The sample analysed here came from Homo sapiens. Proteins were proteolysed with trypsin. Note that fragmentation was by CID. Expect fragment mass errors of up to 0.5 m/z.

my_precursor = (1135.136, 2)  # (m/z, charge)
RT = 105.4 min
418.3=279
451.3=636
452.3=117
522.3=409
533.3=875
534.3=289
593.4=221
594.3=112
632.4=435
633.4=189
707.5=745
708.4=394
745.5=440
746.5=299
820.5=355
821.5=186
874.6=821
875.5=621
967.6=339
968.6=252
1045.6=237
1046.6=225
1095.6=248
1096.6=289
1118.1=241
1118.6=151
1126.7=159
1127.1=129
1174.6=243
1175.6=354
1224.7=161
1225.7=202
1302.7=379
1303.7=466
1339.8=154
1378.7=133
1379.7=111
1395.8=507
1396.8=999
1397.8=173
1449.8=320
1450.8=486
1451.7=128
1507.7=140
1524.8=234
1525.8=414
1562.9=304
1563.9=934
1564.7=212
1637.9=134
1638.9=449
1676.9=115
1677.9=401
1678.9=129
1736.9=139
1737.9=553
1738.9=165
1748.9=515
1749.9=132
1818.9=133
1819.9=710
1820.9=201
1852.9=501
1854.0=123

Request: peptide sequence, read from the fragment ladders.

The precursor ion at m/z 1135.136 carries charge 2+, so its neutral mass is 2268.257 Da.

Starting from water plus a proton (19.018), the y series reads from the C-terminus:
y1 451.3: +432.3 = K(+304.21)
y2 522.3: +71.0 = A
y3 593.4: +71.1 = A
y4 707.5: +114.1 = N
y5 820.5: +113.0 = L/I
y6 967.6: +147.1 = F
y7 1095.6: +128.0 = Q
y8 1224.7: +129.1 = E
y10 1395.8: +171.1 = a gap that could be G + N
y11 1524.8: +129.0 = E
y12 1637.9: +113.1 = L/I
y13 1736.9: +99.0 = V
Going from the last y ion to the whole peptide (MH+): 532.4 = a gap that could be D + L/I, or E + V, or M + P, or N + N, after taking off the terminal +304.21

The b ladder begins at 1.007 (a proton) and is read from the N-terminus:
b1 418.3: +417.3 = L/I with the terminal +304.21
b2 533.3: +115.0 = D
b3 632.4: +99.1 = V
b4 745.5: +113.1 = L/I
b5 874.6: +129.1 = E
b7 1045.6: +171.0 = a gap that could be G + N
b8 1174.6: +129.0 = E
b9 1302.7: +128.1 = Q
b10 1449.8: +147.1 = F
b11 1562.9: +113.1 = L/I
b12 1676.9: +114.0 = N
b14 1818.9: +142.0 = a gap consistent with A + A
MH+ - H2O - last b ion: 432.4 = K(+304.21)

From these steps alone: [+304.2071]-LDVLE{171.0}EQFLNAAK[+304.2071]. L = Leu or Ile.

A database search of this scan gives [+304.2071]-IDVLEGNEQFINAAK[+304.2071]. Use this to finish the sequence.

Gap 171.0 -> GN (171.064)
Whole peptide: calculated 2268.261 Da, measured 2268.257.

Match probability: 99%
Peaks accounted for: 451.3 y1, 522.3 y2, 593.4 y3, 707.5 y4, 820.5 y5, 967.6 y6, 1095.6 y7, 1224.7 y8, 1395.8 y10, 1524.8 y11, 1637.9 y12, 1736.9 y13, 418.3 b1, 533.3 b2, 632.4 b3, 745.5 b4, 874.6 b5, 1045.6 b7, 1174.6 b8, 1302.7 b9, 1449.8 b10, 1562.9 b11, 1676.9 b12, 1818.9 b14, 1378.7 y10-NH3, 1507.7 y11-NH3, 1127.1 precursor-NH3 2+, 452.3 y1 M+1, 534.3 b2 M+1, 594.3 y3 M+1, 633.4 b3 M+1, 708.4 y4 M+1, 821.5 y5 M+1, 968.6 y6 M+1, 1379.7 y10-NH3 M+1